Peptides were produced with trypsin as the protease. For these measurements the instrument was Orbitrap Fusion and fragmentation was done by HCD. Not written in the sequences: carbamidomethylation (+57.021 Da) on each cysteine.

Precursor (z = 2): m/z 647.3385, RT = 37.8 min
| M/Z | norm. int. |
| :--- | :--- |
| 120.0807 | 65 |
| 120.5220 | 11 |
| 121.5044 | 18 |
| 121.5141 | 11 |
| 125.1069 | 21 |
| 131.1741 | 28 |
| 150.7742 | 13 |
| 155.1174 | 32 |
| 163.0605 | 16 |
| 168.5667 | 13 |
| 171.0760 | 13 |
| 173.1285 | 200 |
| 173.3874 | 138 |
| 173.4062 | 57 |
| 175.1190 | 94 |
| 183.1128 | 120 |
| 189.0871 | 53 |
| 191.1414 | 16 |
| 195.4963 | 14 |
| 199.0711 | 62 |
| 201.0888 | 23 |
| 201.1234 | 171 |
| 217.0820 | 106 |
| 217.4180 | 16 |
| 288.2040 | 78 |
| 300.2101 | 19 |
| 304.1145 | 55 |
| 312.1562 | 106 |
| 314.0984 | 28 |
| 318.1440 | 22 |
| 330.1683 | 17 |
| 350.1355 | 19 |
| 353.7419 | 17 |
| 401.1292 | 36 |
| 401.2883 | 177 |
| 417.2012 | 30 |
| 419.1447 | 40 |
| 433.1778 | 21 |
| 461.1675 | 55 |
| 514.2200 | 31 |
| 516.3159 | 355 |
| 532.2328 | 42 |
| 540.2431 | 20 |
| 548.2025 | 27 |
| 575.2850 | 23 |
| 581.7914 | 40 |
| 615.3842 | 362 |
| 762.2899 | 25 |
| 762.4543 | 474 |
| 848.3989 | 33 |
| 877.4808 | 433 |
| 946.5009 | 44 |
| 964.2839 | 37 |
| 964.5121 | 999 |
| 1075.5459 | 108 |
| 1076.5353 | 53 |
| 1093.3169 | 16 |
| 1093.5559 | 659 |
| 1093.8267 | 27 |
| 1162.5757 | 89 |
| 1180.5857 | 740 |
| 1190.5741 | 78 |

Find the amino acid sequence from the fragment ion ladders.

The neutral mass calculated from the precursor m/z 647.3385 and charge 2+ is 1292.662 Da.

Starting from water plus a proton (19.018), the y series reads from the C-terminus:
y1 175.1190: +156.1012 = R
y2 288.2040: +113.0850 = L/I
y3 401.2883: +113.0843 = L/I
y4 516.3159: +115.0276 = D
y5 615.3842: +99.0683 = V
y6 762.4543: +147.0701 = F
y7 877.4808: +115.0265 = D
y8 964.5121: +87.0313 = S
y9 1093.5559: +129.0438 = a gap consistent with E
y10 1180.5857: +87.0298 = S
From the last y ion up to MH+: 113.08 = L/I

Starting from a proton (1.007), the b series reads from the N-terminus:
b2 201.1234: +200.1161 = tentatively L/I + S, or T + V, order unknown
b3 330.1683: +129.0449 = a gap consistent with E
b4 417.2012: +87.0329 = S

Putting the steps together: LS(129.0449 Da)SDFVDLLR. This is not a full sequence. Each L may be isoleucine.

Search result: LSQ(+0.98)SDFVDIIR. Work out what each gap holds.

- Q(+0.98): calculated 129.043, observed 129.0449
The whole peptide comes to 1292.661 Da, against 1292.662 measured.

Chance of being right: 0.99
Assigned peaks: 964.5121 -> y8 | 1180.5857 -> y10 | 1093.5559 -> y9 | 762.4543 -> y6 | 877.4808 -> y7 | 615.3842 -> y5 | 516.3159 -> y4 | 173.1285 -> a2 | 401.2883 -> y3 | 201.1234 -> b2 | 183.1128 -> b2-H2O | 1075.5459 -> y9-H2O | 312.1562 -> b3-H2O | 217.0820 -> internal-SQ(+0.98) | 175.1190 -> y1 | 1162.5757 -> y10-H2O | 288.2040 -> y2 | 120.0807 -> imm. F | 199.0711 -> internal-SQ(+0.98)-H2O | 304.1145 -> internal-SQ(+0.98)S | 189.0871 -> internal-SQ(+0.98)-CO | 1076.5353 -> y9-NH3 | 946.5009 -> y8-H2O | 419.1447 -> internal-SQ(+0.98)SD | 581.7914 -> y10-H2O²⁺ | 514.2200 -> b5-H2O | 417.2012 -> b4 | 350.1355 -> internal-SDF | 330.1683 -> b3